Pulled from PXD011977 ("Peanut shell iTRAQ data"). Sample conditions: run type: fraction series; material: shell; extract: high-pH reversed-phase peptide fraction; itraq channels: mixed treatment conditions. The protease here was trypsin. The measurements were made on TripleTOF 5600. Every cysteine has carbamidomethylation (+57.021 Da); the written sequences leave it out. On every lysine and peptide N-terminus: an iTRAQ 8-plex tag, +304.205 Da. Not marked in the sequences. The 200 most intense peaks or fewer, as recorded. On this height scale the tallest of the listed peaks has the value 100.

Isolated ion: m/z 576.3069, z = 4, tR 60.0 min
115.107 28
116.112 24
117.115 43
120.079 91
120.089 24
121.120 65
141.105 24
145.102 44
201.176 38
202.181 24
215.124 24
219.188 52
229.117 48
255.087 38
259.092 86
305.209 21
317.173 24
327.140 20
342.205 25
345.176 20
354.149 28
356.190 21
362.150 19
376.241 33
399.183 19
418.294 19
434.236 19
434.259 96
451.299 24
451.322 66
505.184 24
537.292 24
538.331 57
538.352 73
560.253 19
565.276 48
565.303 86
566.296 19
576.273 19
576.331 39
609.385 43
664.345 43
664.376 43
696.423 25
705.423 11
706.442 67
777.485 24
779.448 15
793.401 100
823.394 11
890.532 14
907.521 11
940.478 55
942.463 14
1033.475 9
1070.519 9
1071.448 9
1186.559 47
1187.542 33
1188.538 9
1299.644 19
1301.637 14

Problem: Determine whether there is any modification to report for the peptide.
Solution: No, nothing to report.

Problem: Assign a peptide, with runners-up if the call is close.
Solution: EMVEFMDLLLAPASK, very high, 99%

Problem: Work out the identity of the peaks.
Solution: reporter = 115.107, reporter = 116.112, reporter = 117.115, reporter = 121.120, internal VE = 229.117, y3++ = 305.209, internal DLL = 342.205, b1 = 434.259, y1 = 451.322, a2 = 537.292, y2 = 538.352, b2 = 565.303, precursor++++ = 576.331, y3 = 609.385, b3 = 664.376, y4 = 706.442, y5 = 777.485, b4 = 793.401, b5 = 940.478, b7 = 1186.559, b8 = 1299.644

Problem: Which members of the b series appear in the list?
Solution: b1, b2, b3, b4, b5, b7 and b8.